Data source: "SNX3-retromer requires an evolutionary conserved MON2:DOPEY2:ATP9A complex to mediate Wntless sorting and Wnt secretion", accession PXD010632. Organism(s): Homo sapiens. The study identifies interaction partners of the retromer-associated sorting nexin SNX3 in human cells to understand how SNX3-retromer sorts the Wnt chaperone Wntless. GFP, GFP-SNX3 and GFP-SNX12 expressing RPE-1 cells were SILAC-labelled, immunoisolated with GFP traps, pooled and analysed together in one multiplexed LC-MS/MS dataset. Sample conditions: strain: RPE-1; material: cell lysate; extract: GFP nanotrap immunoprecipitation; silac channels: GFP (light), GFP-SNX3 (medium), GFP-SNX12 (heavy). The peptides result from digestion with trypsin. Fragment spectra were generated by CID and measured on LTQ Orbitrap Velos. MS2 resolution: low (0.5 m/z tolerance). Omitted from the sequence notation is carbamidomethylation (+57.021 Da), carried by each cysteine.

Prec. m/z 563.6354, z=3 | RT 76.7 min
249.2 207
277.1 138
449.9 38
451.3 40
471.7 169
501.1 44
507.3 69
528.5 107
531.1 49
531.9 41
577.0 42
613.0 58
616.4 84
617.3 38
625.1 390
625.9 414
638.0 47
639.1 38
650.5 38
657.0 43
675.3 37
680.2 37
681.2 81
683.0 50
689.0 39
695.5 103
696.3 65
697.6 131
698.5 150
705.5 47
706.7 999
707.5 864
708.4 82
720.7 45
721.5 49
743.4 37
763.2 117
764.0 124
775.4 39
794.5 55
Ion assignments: {"577.0": "y10++", "625.1": "y11++", "706.7": "y12++", "471.7": "y12+++", "763.2": "y13++", "277.1": "b2", "616.4": "y11-H2O++", "249.2": "a2"}
Top candidate: YLYPNIDK[Label:2H(4)]DHAFGK[Label:2H(4)] (low, 50%)